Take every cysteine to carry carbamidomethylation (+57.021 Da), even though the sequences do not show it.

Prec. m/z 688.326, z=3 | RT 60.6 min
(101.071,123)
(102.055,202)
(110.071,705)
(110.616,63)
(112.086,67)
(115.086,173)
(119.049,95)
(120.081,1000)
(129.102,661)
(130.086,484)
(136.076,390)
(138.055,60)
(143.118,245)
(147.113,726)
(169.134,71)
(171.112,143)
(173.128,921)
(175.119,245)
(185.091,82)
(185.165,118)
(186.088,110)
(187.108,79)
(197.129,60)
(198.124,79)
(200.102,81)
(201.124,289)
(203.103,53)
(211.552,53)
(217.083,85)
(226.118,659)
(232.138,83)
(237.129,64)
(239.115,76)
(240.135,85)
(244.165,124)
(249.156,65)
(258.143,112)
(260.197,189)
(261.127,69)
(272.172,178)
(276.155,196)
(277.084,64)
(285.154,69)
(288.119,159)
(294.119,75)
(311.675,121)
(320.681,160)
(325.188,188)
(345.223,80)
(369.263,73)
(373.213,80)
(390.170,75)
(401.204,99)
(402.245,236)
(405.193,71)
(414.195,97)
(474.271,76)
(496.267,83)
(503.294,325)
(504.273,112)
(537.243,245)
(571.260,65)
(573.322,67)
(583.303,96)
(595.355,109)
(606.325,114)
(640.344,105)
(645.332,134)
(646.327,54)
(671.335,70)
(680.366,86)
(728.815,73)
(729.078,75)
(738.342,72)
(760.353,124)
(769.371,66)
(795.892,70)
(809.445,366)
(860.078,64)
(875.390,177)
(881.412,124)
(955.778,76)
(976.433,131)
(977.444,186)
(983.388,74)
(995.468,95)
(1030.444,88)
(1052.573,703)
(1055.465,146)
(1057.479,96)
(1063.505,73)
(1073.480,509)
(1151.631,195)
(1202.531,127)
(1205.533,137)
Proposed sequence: TVSEALLM[Oxidation]EPTDDGNTTPR
Probability correct: 99%
Other contenders: nothing close
Explained intensity: 25%
Cleavages seen: 11 of 18
Species: Homo sapiens
Neutral mass: 2061.956 Da
Stretches of unproven order: T1-V2, S3-M8, G14-N15
Assigned peaks: y1 175.119, y2 272.172, y3 373.213, y4 474.271, y6 645.332, y7 760.353, y8 875.390, y9 976.433, y10 1073.480, y10 2+ 537.243, y11 1202.531, b2 201.124, y10-H2O 1055.465, b6-H2O 583.303, a2 173.128, int SEA 288.119, int LM[Oxidation]E 390.170, int SEAL 401.204, Imm-E 102.055, Imm-R-NH3 112.086

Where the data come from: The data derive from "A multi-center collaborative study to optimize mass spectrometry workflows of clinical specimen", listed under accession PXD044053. Species of origin: Homo sapiens. The sample was digested using trypsin. Precursors were fragmented using HCD.